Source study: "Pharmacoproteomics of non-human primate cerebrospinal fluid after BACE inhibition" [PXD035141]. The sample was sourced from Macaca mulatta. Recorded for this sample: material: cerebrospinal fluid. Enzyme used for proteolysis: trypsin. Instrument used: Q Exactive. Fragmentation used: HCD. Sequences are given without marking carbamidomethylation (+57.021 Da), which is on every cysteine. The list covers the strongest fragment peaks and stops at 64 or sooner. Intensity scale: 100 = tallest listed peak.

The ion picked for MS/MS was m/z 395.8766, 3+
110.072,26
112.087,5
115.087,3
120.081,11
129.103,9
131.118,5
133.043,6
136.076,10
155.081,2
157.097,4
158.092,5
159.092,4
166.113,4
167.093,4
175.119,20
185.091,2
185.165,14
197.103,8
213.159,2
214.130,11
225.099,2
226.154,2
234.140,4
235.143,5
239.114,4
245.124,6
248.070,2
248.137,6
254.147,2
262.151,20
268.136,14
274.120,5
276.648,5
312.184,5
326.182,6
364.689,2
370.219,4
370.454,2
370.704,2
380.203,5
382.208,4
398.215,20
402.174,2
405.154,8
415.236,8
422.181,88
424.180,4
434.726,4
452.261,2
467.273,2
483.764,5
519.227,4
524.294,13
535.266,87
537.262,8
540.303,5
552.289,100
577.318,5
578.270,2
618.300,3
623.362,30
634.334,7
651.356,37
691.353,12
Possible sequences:
#1 GRPSPGVLCSR [0.99]
Molecular formula: C48H84N18O15S
Calculated mass: 1184.6084 Da
Error: -0.4 ppm
Intensity explained: 79%
Neutral mass: 1184.608 Da
Order not fixed by the main ion series: G1-R2, P3-S4
Peak annotations:
110.072,26 "unassigned"
112.087,5 "R-NH3 immonium"
115.087,3 "unassigned"
120.081,11 "unassigned"
129.103,9 "internal GV-CO"
131.118,5 "unassigned"
133.043,6 "C(cam) immonium"
136.076,10 "unassigned"
155.081,2 "internal PG"
157.097,4 "internal GV"
158.092,5 "y1-NH3"
159.092,4 "unassigned"
166.113,4 "unassigned"
167.093,4 "unassigned"
175.119,20 "y1"
185.091,2 "internal PS"
185.165,14 "internal VL-CO"
197.103,8 "b2-NH3"
213.159,2 "internal VL"
214.130,11 "b2"
225.099,2 "unassigned"
226.154,2 "unassigned"
234.140,4 "unassigned"
235.143,5 "unassigned"
239.114,4 "unassigned"
245.124,6 "y2-NH3"
248.070,2 "internal CS"
248.137,6 "b5++"
254.147,2 "internal PGV"
262.151,20 "y2"
268.136,14 "y4++"
274.120,5 "internal LC"
276.648,5 "b6++"
312.184,5 "unassigned"
326.182,6 "b7++"
364.689,2 "unassigned"
370.219,4 "a4"
370.454,2 "unassigned"
370.704,2 "unassigned"
380.203,5 "b4-H2O"
382.208,4 "unassigned"
398.215,20 "b4"
402.174,2 "unassigned"
405.154,8 "y3-NH3"
415.236,8 "unassigned"
422.181,88 "y3"
424.180,4 "unassigned"
434.726,4 "unassigned"
452.261,2 "unassigned"
467.273,2 "unassigned"
483.764,5 "unassigned"
519.227,4 "unassigned"
524.294,13 "a6"
535.266,87 "y4"
537.262,8 "unassigned"
540.303,5 "unassigned"
552.289,100 "b6"
577.318,5 "unassigned"
578.270,2 "unassigned"
618.300,3 "unassigned"
623.362,30 "a7"
634.334,7 "y5"
651.356,37 "b7"
691.353,12 "y6"